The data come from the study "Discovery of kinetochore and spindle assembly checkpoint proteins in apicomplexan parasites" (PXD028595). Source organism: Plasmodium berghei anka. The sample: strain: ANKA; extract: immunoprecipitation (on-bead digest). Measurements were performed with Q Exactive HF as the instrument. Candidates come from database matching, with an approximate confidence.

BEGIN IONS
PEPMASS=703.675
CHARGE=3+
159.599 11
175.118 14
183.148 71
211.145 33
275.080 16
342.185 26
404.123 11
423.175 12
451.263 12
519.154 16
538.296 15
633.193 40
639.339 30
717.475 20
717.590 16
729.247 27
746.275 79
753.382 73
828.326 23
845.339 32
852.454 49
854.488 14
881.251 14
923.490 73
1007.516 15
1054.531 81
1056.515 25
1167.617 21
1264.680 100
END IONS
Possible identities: {"NC[Carbamidomethyl]EDNIVPIMAVNTSLYR": 0.99}
Intensity explained: 87%; Observed mass: 2108.003 Da; Order not fixed by the main ion series: N1-C2, L16-Y17
Fragment assignments:
ion	m/z
y11	1264.680
y9	1054.531
b6	746.275
y6	753.382
y8	923.490
int PI-28	183.148
y7	852.454
b5	633.193
int PI	211.145
b7	845.339
y5	639.339
b6-17	729.247
int PIM	342.185
b7-17	828.326
y10	1167.617
b4	519.154
b2	275.080
y4	538.296
y1	175.118
y3	451.263
b3	404.123